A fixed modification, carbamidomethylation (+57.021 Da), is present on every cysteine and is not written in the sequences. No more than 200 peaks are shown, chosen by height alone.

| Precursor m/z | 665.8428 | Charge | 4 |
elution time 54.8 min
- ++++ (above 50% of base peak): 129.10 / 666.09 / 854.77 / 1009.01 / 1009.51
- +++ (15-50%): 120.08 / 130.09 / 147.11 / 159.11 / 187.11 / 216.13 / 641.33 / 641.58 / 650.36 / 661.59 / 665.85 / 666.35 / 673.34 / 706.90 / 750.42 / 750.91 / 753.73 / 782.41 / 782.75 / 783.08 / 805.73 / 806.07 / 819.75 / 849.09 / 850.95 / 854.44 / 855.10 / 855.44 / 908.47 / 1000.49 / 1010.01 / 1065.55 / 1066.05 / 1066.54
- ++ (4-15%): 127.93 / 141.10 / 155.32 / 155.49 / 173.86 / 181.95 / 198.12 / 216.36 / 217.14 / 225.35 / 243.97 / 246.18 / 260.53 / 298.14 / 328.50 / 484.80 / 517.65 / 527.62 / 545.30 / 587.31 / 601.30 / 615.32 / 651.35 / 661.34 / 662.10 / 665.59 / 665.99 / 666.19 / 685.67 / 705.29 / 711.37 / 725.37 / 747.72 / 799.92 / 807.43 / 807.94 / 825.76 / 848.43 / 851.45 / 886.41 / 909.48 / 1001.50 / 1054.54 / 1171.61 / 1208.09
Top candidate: VSESKISNDSNSLKETARGTYFVK
Est. probability: 99%
Formula: C114H186N32O41 | Calculated monoisotopic mass: 2659.3453 Da | Precursor error: -1.2 ppm | Explained intensity: 68% | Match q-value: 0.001 | From protein: Kinesin-like protein KIF20B isoform X1 (LOC113499871, A0A7E5W7P1) | Specificity: one end was not made by the enzyme | Order not fixed by the main ion series: S4-K5, S7-N8, E15-F22
Ion assignments:
| m/z | ion |
|---|---|
| 120.08 | immonium F |
| 129.10 | y1-H2O |
| 130.09 | y1-NH3 |
| 147.11 | y1 |
| 159.11 | a2 |
| 187.11 | b2 |
| 198.12 | internal SK-H2O |
| 216.13 | internal SK |
| 217.14 | internal SK isotope |
| 246.18 | y2 |
| 298.14 | b3-H2O |
| 650.36 | y11++ |
| 661.34 | precursor-H2O++++ |
| 661.59 | precursor-NH3++++ |
| 665.85 | precursor++++ |
| 666.09 | precursor++++ isotope |
| 666.35 | precursor++++ 2nd isotope |
| 706.90 | y12++ |
| 750.42 | y13++ |
| 782.41 | y21+++ |
| 782.75 | y21+++ isotope |
| 783.08 | y21+++ 2nd isotope |
| 805.73 | b22+++ |
| 806.07 | b22+++ isotope |
| 807.43 | y14++ |
| 807.94 | y14++ isotope |
| 850.95 | y15++ |
| 851.45 | y15++ isotope |
| 854.44 | y23+++ |
| 854.77 | y23+++ isotope |
| 855.10 | y23+++ 2nd isotope |
| 855.44 | y23+++ 3rd isotope |
| 908.47 | y16++ |
| 1000.49 | y18-NH3++ |
| 1009.01 | y18++ |
| 1009.51 | y18++ isotope |
| 1010.01 | y18++ 2nd isotope |
| 1065.55 | y19++ |
| 1066.05 | y19++ isotope |
| 1066.54 | y19++ 2nd isotope |
| 1171.61 | y10 |
| 1208.09 | b22++ |

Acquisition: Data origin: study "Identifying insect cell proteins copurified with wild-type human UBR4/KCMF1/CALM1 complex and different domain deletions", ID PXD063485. Origin (species): Trichoplusia ni. The proteins had been digested by Asp-N. Tandem mass spectra were obtained on Orbitrap Exploris 480 by means of HCD fragmentation.